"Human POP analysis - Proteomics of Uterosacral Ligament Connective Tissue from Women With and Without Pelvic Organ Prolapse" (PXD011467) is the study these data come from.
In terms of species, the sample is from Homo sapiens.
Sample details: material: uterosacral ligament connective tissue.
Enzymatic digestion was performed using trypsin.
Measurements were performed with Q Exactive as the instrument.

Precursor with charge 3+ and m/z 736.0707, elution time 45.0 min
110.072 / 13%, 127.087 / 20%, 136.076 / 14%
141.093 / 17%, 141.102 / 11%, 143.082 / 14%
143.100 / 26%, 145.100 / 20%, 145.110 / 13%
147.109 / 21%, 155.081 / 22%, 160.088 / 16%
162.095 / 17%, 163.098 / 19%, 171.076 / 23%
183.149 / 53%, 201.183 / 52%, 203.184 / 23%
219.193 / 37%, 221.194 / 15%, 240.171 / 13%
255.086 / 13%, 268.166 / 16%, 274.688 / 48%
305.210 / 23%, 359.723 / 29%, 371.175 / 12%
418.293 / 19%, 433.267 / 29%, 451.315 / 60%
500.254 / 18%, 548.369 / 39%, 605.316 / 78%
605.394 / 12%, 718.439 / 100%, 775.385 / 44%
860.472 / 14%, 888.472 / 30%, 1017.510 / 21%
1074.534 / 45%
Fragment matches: 127.087 = int(GP-CO) | 143.082 = int(P[Oxidation]G-CO) | 155.081 = int(GP) | 171.076 = int(P[Oxidation]G) | 268.166 = int(GPI) | 274.688 = y2^2+ | 305.210 = tag ion | 359.723 = y4^2+ | 433.267 = b1 | 451.315 = y1 | 548.369 = y2 | 605.316 = b3 | 605.394 = y3 | 718.439 = y4 | 775.385 = b5 | 860.472 = a6 | 888.472 = b6 | 1017.510 = b7 | 1074.534 = b8
Interpretation: [iTRAQ8plex]-QGDP[Oxidation]GIEGPIGFP[Oxidation]GPK[iTRAQ8plex] 0.75
Precursor neutral mass: 2205.190 Da